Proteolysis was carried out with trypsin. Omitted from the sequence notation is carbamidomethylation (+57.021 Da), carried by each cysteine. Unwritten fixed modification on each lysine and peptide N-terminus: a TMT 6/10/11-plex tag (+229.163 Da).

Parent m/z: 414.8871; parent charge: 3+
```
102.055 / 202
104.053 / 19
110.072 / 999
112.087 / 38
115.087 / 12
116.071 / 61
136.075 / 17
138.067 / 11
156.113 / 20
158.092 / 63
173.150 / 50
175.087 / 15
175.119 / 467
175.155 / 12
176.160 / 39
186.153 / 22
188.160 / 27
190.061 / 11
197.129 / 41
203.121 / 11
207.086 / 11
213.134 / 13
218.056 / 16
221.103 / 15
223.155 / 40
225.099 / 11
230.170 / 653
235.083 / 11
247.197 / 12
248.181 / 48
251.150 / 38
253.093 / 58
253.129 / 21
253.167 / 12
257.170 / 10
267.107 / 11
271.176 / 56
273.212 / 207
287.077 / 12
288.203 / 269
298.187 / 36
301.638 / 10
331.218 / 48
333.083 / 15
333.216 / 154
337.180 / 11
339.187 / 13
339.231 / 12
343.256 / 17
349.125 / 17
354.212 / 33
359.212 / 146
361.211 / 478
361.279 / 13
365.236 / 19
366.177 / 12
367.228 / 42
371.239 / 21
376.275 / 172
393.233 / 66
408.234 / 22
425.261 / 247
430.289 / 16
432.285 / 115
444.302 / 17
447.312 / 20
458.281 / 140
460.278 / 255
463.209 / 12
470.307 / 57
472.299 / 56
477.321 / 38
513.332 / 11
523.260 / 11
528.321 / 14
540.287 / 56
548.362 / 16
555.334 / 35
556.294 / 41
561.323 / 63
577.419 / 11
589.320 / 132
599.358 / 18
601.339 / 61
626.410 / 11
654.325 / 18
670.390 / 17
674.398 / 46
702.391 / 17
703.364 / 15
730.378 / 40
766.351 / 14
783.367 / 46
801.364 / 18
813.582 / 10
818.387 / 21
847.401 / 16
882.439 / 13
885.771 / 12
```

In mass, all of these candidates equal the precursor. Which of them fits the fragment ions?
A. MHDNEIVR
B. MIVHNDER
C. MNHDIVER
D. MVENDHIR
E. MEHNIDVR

MVENDHIR (D). Tally of matched b and y ions: 3 for A, 3 for B, 3 for C, 13 for D and 3 for E.

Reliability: secure, 99%
Explained peaks:
102.055  imm. E
104.053  imm. M
110.072  imm. H
112.087  imm. R-NH3
158.092  y1-NH3
175.119  y1
213.134  y3^2
223.155  internal HI-CO
225.099  internal DH-CO
230.170  whole tag
251.150  internal HI
253.093  internal DH
271.176  y2-NH3
288.203  y2
333.216  a1
361.211  b1
366.177  internal DHI
408.234  y3-NH3
425.261  y3
432.285  a2
460.278  b2
523.260  y4-NH3
540.287  y4
561.323  a3
589.320  b3
654.325  y5
703.364  b4
766.351  y6-NH3
783.367  y6
801.364  b5-NH3
818.387  b5
882.439  y7